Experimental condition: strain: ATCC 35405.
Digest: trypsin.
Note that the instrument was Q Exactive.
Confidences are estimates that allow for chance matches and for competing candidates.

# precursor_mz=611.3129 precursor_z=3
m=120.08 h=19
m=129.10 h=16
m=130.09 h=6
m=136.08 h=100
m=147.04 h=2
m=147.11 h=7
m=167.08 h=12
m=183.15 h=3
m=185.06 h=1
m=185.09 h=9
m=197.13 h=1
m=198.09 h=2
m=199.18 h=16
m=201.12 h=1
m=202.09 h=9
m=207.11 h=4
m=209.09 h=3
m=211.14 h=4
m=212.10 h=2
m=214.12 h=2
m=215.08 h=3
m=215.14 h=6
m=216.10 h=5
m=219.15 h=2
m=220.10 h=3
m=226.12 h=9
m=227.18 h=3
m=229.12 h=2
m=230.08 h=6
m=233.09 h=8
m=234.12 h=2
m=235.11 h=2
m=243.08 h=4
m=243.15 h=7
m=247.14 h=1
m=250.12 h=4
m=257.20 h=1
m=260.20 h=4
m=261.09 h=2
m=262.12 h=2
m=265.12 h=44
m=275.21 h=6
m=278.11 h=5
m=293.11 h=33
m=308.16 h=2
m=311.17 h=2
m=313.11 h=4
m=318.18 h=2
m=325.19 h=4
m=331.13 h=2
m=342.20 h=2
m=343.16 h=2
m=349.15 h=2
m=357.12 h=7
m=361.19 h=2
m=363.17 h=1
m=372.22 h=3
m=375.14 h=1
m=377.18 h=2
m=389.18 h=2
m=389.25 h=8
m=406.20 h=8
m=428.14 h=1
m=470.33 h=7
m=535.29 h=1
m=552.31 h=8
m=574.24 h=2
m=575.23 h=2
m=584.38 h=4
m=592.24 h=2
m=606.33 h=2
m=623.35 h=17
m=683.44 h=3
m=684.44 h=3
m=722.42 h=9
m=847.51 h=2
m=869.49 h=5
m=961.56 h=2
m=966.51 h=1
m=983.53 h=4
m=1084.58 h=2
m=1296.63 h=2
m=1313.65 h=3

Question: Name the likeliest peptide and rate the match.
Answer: YELIDNTNFVAYNKK
Confidence in the match: confident, 99%

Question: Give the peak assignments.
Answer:
mz,ion
147.11,y1
275.21,y2
389.25,y3
552.31,y4
623.35,y5
722.42,y6
869.49,y7
983.53,y8
1084.58,y9
1313.65,y11
293.11,b2
406.20,b3
129.10,y1-H2O
130.09,y1-NH3
257.20,y2-H2O
372.22,y3-NH3
535.29,y4-NH3
606.33,y5-NH3
1296.63,y11-NH3
265.12,a2
198.09,internal-NT-H2O
199.18,internal-LI-CO
201.12,internal-ID-CO
207.11,internal-AY-CO
216.10,internal-NT
219.15,internal-FV-CO
227.18,internal-LI
229.12,internal-ID
230.08,internal-DN
234.12,internal-NF-CO
235.11,internal-AY
243.15,internal-NK
247.14,internal-FV
250.12,internal-YN-CO
262.12,internal-NF
278.11,internal-YN
313.11,internal-DNT-H2O
318.18,internal-FVA
331.13,internal-DNT
342.20,internal-LID
343.16,internal-IDN
349.15,internal-AYN
361.19,internal-NFV
363.17,internal-TNF
120.08,imm. F
136.08,imm. Y
Probably co-isolated: EMNYVNPIIK [z=2] - y2 260.20, b2 261.09, b3 375.14, y4 470.33, y5 584.38, y6 683.44